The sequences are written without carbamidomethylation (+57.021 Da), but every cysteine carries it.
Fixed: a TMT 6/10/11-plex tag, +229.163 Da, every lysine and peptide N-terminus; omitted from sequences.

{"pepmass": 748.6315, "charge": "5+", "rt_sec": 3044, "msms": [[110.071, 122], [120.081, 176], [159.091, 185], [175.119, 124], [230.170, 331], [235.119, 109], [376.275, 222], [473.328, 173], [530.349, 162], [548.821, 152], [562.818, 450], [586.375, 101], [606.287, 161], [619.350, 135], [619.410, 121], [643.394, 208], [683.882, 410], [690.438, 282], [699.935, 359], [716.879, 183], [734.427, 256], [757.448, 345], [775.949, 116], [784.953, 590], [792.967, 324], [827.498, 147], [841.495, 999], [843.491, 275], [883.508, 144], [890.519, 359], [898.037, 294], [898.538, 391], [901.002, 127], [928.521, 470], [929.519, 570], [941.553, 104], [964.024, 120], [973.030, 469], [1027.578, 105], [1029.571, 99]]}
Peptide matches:
1) YILAPVGVRPGDTLLSGDTADIKPGNALTLSR, good
Mods: only the fixed ones
Theoretical neutral mass: 3738.1086 Da
Error: +3.4 ppm
Explained intensity: 67%
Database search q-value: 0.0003
Organism: Oceanidesulfovibrio marinus
Order not fixed by the main ion series: Y1-A4, P5-D12, P24-S31
Annotation:
175.119	y1
928.521	y9
643.394	y10²⁺
699.935	y11²⁺
757.448	y12²⁺
792.967	y13²⁺
843.491	y14²⁺
901.002	y15²⁺
929.519	y16²⁺
973.030	y17²⁺
1029.571	y18²⁺
690.438	b4
734.427	b12²⁺
784.953	b13²⁺
841.495	b14²⁺
898.037	b15²⁺
941.553	b16²⁺
1027.578	b18²⁺
964.024	y17-H2O²⁺
775.949	b13-H2O²⁺
586.375	internal DIK
230.170	whole tag
898.538	b15²⁺ 13C

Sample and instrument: The biological material was derived from Oceanidesulfovibrio marinus. Sample details: run type: fraction series; strain: CS1; material: cells. Proteolysis was carried out with trypsin. Run on Q Exactive Plus, fragmented with HCD.